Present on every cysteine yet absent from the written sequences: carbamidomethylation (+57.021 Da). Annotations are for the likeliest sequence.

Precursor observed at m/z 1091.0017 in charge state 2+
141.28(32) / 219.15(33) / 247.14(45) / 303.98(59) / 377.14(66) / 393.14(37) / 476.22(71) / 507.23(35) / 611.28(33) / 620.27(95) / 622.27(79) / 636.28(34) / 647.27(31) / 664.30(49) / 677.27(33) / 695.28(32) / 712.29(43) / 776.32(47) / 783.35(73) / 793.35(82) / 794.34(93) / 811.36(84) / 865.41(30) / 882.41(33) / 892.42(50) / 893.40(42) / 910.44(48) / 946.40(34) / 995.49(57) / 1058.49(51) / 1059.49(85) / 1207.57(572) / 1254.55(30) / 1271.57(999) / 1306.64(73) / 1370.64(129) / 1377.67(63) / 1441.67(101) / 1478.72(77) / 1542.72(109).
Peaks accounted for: 1271.57 [y10], 1207.57 [y10-CH4SO], 1370.64 [y11], 1542.72 [y13], 1441.67 [y12], 794.34 [b7-NH3], 1059.49 [y8], 811.36 [b7], 793.35 [b7-H2O], 1478.72 [y13-CH4SO], 783.35 [y6], 1306.64 [y11-CH4SO], 476.22 [b4], 377.14 [int FND], 1377.67 [y12-CH4SO], 892.42 [b8-H2O], 910.44 [b8], 247.14 [b2], 893.40 [b8-NH3], 393.14 [int NDY], 507.23 [y4], 636.28 [y5], 946.40 [y7], 219.15 [a2], 882.41 [y7-CH4SO], 1254.55 [y10-NH3]
Ranking:
#1 VFNDYTAVPDLYFENAM(ox)R (almost certain, 99%)
PTMs: oxidation on M17; Elemental formula: C99H141N23O31S; Theoretical neutral mass: 2179.9885 Da; Bond coverage: 11 of 17; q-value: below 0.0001; Residues whose order the peaks leave open: V1-F2, N3-D4, P9-D10, N15-R18

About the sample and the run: This one is from Bos taurus. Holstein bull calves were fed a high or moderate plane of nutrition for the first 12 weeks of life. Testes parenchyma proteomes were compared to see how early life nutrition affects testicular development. The sample: material: testes parenchyma. Digest: trypsin. Measured on Q Exactive (HCD).